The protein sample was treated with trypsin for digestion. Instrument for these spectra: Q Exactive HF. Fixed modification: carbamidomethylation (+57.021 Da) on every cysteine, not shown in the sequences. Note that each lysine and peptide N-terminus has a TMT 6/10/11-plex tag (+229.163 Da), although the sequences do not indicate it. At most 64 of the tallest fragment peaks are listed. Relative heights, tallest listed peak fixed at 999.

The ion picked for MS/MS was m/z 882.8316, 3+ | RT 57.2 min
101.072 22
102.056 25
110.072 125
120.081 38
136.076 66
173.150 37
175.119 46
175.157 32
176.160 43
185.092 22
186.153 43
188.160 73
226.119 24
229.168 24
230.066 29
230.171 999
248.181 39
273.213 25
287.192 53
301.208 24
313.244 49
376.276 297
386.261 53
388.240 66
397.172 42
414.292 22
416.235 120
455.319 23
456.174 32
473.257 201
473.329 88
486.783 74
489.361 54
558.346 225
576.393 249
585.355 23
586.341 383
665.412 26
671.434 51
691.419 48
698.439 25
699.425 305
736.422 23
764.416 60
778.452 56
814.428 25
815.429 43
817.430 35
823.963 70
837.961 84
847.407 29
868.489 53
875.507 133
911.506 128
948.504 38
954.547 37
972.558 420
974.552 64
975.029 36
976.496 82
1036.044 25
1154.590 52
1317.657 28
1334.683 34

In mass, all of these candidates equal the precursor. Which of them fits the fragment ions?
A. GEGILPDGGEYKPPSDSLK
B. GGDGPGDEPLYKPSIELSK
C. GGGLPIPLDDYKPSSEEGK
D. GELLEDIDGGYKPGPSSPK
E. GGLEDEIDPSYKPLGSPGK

The answer is A, GEGILPDGGEYKPPSDSLK.

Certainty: 99%
Identified fragments:
  376.276 y1
  489.361 y2
  576.393 y3
  691.419 y4
  778.452 y5
  875.507 y6
  972.558 y7
  486.783 y7++
  665.412 y8++
  868.489 y12++
  287.192 b1
  416.235 b2
  473.257 b3
  586.341 b4
  699.425 b5
  911.506 b7
  1154.590 b10
  1317.657 b11
  837.961 b12++
  1036.044 b16++
  954.547 y7-H2O
  388.240 a2
  558.346 a4
  671.434 a5
  185.092 PS internal
  397.172 PPSD internal
  455.319 KP internal
  456.174 PDGGE internal
  102.056 imm E
  136.076 imm Y
  230.171 intact tag